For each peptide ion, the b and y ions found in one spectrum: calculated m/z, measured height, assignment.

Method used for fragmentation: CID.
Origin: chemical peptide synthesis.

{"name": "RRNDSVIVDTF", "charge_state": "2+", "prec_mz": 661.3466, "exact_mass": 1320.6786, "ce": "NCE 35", "mz": [267.1339, 313.2095, 364.6935, 382.1609, 421.2356, 427.2524, 470.7698, 481.2293, 528.2833, 542.2794, 578.8071, 583.2960, 594.3134, 629.3114, 728.3798, 780.4138, 841.4639, 1009.4836, 1055.5592, 1156.6069], "I": [20, 30, 30, 10, 40, 10, 70, 10, 999, 120, 200, 20, 20, 140, 20, 30, 10, 20, 20, 20], "ion": ["y2", "b2", "b6^2+", "y3", "b7^2+", "b3", "b8^2+", "y4", "b9^2+", "b4", "b10^2+", "y10^2+", "y5", "b5", "b6", "y7", "b7", "y9", "b9", "b10"]}

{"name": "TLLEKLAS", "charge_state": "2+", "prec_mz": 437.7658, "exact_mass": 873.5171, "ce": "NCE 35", "mz": [177.0870, 215.1390, 328.2231, 330.7000, 385.2445, 387.2420, 418.2660, 457.2657, 547.3086, 660.3926, 698.4447, 769.4818], "I": [10, 400, 70, 60, 40, 20, 40, 20, 190, 999, 30, 90], "ion": ["y2", "b2", "b3", "y6^2+", "b7^2+", "y7^2+", "y4", "b4", "y5", "y6", "b6", "b7"]}

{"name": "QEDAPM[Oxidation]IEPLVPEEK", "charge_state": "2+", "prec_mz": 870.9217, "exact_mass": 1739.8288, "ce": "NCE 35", "mz": [258.1085, 276.1554, 373.1354, 444.1725, 502.2508, 601.3192, 649.3391, 684.8576, 801.3447, 806.8924, 811.4560, 930.3873, 940.4986, 1053.5826, 1140.5242, 1200.6180, 1239.5925, 1297.6708, 1368.7079, 1465.6879, 1483.7349, 1594.7305], "I": [40, 40, 20, 60, 999, 60, 240, 20, 50, 20, 430, 150, 200, 50, 30, 10, 739, 340, 30, 10, 30, 20], "ion": ["b2", "y2", "b3", "b4", "y4", "y5", "y11^2+", "y12^2+", "b7", "y14^2+", "y7", "b8", "y8", "y9", "b10", "y10", "b11", "y11", "y12", "b13", "y13", "b14"]}

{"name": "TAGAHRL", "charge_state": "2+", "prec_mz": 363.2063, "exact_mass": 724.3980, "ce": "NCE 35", "mz": [173.0921, 230.1135, 248.6532, 277.1639, 288.2030, 297.6590, 301.1506, 312.6824, 425.2619, 438.2096, 496.2990, 553.3205, 624.3576], "I": [260, 80, 20, 999, 60, 120, 80, 290, 260, 30, 70, 859, 20], "ion": ["b2", "b3", "y4^2+", "y5^2+", "y2", "b6^2+", "b4", "y6^2+", "y3", "b5", "y4", "y5", "y6"]}

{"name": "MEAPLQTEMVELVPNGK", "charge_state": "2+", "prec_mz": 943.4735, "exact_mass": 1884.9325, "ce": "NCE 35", "mz": [318.1772, 332.1275, 415.2299, 514.2984, 542.2643, 627.3824, 670.3229, 756.4250, 771.3705, 777.9135, 813.4320, 855.4935, 900.4131, 986.5339, 1031.4536, 1115.5765, 1130.5221, 1216.6241, 1259.5647, 1344.6827, 1372.6487, 1457.7668, 1471.7172, 1554.8196, 1625.8567, 1682.8129], "I": [20, 40, 969, 200, 20, 100, 80, 200, 50, 719, 519, 120, 60, 130, 50, 130, 140, 270, 70, 110, 230, 10, 999, 210, 30, 10], "ion": ["y3", "b3", "y4", "y5", "b5", "y6", "b6", "y7", "b7", "y14^2+", "y15^2+", "y8", "b8", "y9", "b9", "y10", "b10", "y11", "b11", "y12", "b12", "y13", "b13", "y14", "y15", "b15"]}

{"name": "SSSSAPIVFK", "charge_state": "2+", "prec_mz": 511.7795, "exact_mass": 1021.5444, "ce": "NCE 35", "mz": [147.1128, 175.0713, 262.1034, 294.1812, 349.1354, 393.2496, 420.1725, 424.7475, 468.2635, 506.3337, 603.3865, 674.4236, 729.3777, 761.4556, 848.4876, 876.4462], "I": [133, 200, 133, 266, 200, 266, 333, 333, 200, 133, 999, 733, 200, 666, 866, 400], "ion": ["y1", "b2", "b3", "y2", "b4", "y3", "b5", "y8^2+", "y9^2+", "y4", "y5", "y6", "b8", "y7", "y8", "b9"]}

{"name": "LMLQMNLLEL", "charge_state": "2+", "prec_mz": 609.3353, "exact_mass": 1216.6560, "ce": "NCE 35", "mz": [245.1318, 486.2745, 487.3126, 601.3555, 731.3578, 732.3961, 844.4420, 860.4546, 973.5387, 1086.5686], "I": [140, 50, 999, 50, 20, 20, 20, 130, 450, 90], "ion": ["b2", "b4", "y4", "y5", "b6", "y6", "b7", "y7", "y8", "b9"]}

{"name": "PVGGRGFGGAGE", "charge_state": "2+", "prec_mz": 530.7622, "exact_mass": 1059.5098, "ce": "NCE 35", "mz": [197.1284, 205.0819, 254.1499, 276.1190, 333.1405, 390.1619, 393.2063, 428.7249, 432.7016, 457.2356, 467.2725, 482.2358, 524.2939, 594.2518, 671.3624, 728.3839, 785.4053, 807.3744, 856.4424, 864.3959, 913.4639, 963.4643], "I": [120, 60, 20, 20, 10, 50, 10, 190, 30, 160, 60, 70, 10, 30, 120, 60, 70, 50, 130, 999, 80, 140], "ion": ["b2", "y2", "b3", "y3", "y4", "y5", "b9^2+", "b10^2+", "y10^2+", "b11^2+", "b5", "y11^2+", "b6", "y7", "b7", "b8", "b9", "y9", "b10", "y10", "b11", "y11"]}

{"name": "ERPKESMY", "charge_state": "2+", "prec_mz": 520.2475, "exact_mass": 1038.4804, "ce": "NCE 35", "mz": [182.0812, 286.1510, 313.1216, 383.2037, 400.1537, 429.7105, 455.7262, 511.2987, 640.3413, 727.3734, 754.3440, 858.4138], "I": [70, 80, 30, 20, 30, 200, 220, 999, 80, 30, 80, 70], "ion": ["y1", "b2", "y2", "b3", "y3", "b7^2+", "y7^2+", "b4", "b5", "b6", "y6", "b7"]}

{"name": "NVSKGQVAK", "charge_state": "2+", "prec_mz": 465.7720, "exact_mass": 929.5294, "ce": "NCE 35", "mz": [147.1128, 214.1186, 215.1264, 218.1499, 243.6372, 301.1506, 315.7003, 317.2183, 357.2007, 359.2163, 392.7192, 408.7505, 429.2456, 445.2769, 502.2984, 614.3256, 630.3933, 713.3940, 717.4254, 784.4312], "I": [40, 200, 20, 50, 20, 40, 20, 20, 10, 160, 10, 170, 30, 30, 300, 30, 150, 50, 999, 90], "ion": ["y1", "b2", "b4^2+", "y2", "b5^2+", "b3", "y6^2+", "y3", "b7^2+", "y7^2+", "b8^2+", "y8^2+", "b4", "y4", "y5", "b6", "y6", "b7", "y7", "b8"]}

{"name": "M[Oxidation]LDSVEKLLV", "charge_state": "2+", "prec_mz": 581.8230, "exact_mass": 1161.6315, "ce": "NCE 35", "mz": [231.1703, 261.1267, 344.2544, 376.1537, 394.2498, 410.1995, 451.7633, 463.1857, 466.7415, 472.3493, 508.3053, 523.2836, 562.2542, 601.3920, 691.2967, 700.4603, 787.4924, 819.3917, 902.5193, 932.4758, 1045.5598], "I": [130, 70, 20, 50, 10, 20, 20, 50, 440, 120, 20, 999, 70, 70, 60, 60, 80, 70, 100, 569, 160], "ion": ["y2", "b2", "y3", "b3", "y7^2+", "b7^2+", "y8^2+", "b4", "b8^2+", "y4", "y9^2+", "b9^2+", "b5", "y5", "b6", "y6", "y7", "b7", "y8", "b8", "b9"]}